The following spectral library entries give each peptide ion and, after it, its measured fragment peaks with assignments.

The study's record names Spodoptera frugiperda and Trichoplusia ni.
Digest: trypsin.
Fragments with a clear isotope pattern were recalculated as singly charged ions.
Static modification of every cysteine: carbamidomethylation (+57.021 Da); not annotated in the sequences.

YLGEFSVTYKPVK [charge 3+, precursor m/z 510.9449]
110.071   6.2
115.087   1.1
116.071   2.2
119.049   4.2
120.081   71.0 = imm(F)
124.039   1.1
129.102   29.8 = y1-H2O
130.086   8.0 = y1-NH3
136.075   100.0 = imm(Y)
141.066   5.1
141.102   2.1
143.118   11.1 = internal LG-CO
147.044   1.8
147.113   14.3 = y1
156.102   2.1
158.092   1.5
159.076   7.3 = internal GE-CO
159.112   2.9 = internal SV-CO
166.086   1.1
169.133   3.8 = internal PV-CO
171.112   8.7 = internal LG
173.129   1.3 = internal VT-CO
175.087   1.9
175.119   8.2
183.055   1.1
183.113   2.3 = internal VT-H2O
183.149   1.5
185.165   1.9
187.071   11.4 = internal GE
187.107   1.9 = internal SV
189.065   1.6
191.118   4.3
197.128   4.6 = internal PV
199.107   2.0
199.180   3.4
201.123   32.9 = internal VT
204.136   1.7
207.076   2.9
207.112   3.7 = internal FS-CO
211.144   1.1
215.139   1.3
216.097   1.1
217.097   3.8 = internal FS-H2O
217.136   1.4
219.113   1.4
222.123   1.2
226.154   3.1 = internal KP
227.102   5.9
227.176   1.9
229.118   3.4
230.077   2.4
231.113   3.2
233.164   1.9
235.106   4.5 = internal FS
237.122   1.6
244.165   8.7
245.093   1.0
246.182   2.0 = y2
249.123   3.2
249.159   35.1 = a2
276.171   3.9
277.154   3.4 = b2
288.202   6.6
292.165   6.5 = internal YK
301.187   9.2
325.222   3.3 = y3-H2O
334.139   3.8 = internal GEF
343.233   24.0 = y3
346.175   1.8
372.257   2.2
374.169   4.2
377.143   2.5
393.217   1.5
403.160   3.5
421.170   1.9 = internal GEFS
433.208   2.8
435.221   1.0 = internal FSVT
453.316   1.2 = y4-H2O
471.328   4.9 = y4
486.247   1.4
503.277   3.1
520.337   1.0
534.806   2.2 = y9(2+)
589.338   1.4
601.300   4.5
601.307   3.3
634.394   4.3 = y5
658.329   2.4
676.339   7.4
735.438   16.9 = y6
745.425   1.6
746.423   8.3
773.353   2.0
791.366   10.7
834.506   7.6 = y7
921.538   10.9 = y8
1003.524   1.2
1068.603   3.3 = y9
1095.518   1.1
1254.664   1.7 = y11
Match confidence: near certain